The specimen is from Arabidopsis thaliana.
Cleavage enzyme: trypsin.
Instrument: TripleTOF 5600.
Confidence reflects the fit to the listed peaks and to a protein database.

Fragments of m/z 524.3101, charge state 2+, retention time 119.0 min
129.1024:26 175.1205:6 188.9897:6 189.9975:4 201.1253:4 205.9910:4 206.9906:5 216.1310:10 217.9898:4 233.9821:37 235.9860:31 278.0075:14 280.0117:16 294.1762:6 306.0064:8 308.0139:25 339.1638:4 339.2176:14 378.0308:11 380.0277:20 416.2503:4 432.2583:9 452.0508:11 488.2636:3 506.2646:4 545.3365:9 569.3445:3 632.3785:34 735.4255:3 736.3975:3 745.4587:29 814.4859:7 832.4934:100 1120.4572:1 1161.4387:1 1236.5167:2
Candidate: SKSISISVAR, 99%
Mods: none
Chemical formula: C44H82N14O15
Calculated mass: 1046.6084 Da
Mass error: -2.6 ppm
Cleavages seen: 6 of 9
Source protein: Keratin, type II cytoskeletal 1 (KRT1, P04264)
Protein positions: 73-82
Taxon: Homo sapiens
Peptide ends: one end was not made by the enzyme
Order not shown by the fragments: S1-K2, S7-A9
Explained peaks: 175.1205 [y1], 201.1253 [internal SI], 216.1310 [b2], 416.2503 [b4], 432.2583 [y4], 545.3365 [y5], 632.3785 [y6], 745.4587 [y7], 814.4859 [y8-H2O], 832.4934 [y8]